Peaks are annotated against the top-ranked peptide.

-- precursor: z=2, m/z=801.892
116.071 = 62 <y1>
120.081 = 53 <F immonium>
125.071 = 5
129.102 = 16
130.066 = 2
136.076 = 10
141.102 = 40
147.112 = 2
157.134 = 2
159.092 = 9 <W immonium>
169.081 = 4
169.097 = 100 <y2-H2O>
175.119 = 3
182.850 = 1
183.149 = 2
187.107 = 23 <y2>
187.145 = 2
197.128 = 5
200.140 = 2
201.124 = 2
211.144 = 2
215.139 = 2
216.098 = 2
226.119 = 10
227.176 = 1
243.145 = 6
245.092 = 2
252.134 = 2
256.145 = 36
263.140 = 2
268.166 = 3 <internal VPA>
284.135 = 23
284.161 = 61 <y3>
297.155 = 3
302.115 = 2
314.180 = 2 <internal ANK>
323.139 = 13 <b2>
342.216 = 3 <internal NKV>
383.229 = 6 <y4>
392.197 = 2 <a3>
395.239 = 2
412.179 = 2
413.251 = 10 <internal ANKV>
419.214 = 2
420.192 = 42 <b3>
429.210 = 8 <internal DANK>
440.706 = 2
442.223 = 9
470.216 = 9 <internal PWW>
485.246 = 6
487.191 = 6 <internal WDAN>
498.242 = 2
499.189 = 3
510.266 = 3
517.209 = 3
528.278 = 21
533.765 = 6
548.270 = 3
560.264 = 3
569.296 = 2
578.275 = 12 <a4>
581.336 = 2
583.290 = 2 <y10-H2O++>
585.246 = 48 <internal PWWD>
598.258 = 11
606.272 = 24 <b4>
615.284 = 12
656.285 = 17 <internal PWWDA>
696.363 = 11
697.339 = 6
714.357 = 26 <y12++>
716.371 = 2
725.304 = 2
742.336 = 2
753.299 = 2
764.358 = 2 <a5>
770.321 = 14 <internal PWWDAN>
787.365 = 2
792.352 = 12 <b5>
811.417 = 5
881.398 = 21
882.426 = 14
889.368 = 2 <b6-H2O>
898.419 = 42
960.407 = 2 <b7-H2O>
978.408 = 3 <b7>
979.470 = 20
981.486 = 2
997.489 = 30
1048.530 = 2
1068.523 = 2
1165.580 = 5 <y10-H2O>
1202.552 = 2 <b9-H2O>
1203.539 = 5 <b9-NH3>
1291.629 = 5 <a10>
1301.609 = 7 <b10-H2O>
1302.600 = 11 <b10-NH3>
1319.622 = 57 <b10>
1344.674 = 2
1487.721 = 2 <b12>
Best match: (fo)-FFPWWDANKVPAP
Estimated confidence: good
Mods: formylation on the N-terminus
Chemical formula: C81H103N17O18
Share of listed intensity explained: 60%
Backbone bonds with an ion: 10 of 12
Source protein: OPT oligopeptide transporter (SMACR_03063, A0A8S8ZU29)
Residues: 874-886
Measured neutral mass: 1601.769 Da
Residues whose order the peaks leave open: D6-A7, N8-K9

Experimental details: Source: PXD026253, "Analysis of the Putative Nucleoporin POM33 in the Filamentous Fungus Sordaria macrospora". The specimen is from Sordaria macrospora. Conditions of this sample: material: mycelium; medium: biomalt maize medium (BMM), liquid; time: 3 days growth; extract: anti-TagRFP-T pulldown, in-gel tryptic digest. Proteolysis was carried out with trypsin. MS instrument: Q Exactive HF. Where isotope peaks gave a fragment's charge, it was converted to its singly charged m/z.